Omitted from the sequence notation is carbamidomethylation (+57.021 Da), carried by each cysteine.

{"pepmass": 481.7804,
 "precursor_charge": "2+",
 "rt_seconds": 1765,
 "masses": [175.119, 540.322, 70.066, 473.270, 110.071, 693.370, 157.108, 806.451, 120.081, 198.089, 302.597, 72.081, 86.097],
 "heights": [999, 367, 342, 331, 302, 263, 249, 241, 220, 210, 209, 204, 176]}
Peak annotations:
86.097: Imm-L/I
120.081: Imm-F
157.108: y1-H2O
175.119: y1
473.270: p-NH3++
540.322: b6
693.370: y7
806.451: y8
Top candidate: RLAAAGFTR
Match probability: 99%
Lower-ranked matches: none
Calculated mass: 961.5457 Da; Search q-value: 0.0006; Precursor neutral mass: 961.546 Da

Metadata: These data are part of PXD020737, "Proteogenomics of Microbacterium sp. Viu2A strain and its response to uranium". Species: Microbacterium sp. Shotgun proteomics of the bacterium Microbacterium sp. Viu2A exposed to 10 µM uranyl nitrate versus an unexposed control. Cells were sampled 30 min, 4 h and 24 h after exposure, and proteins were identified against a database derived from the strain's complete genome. The protein sample was treated with trypsin for digestion. The peptides were measured on Q Exactive HF.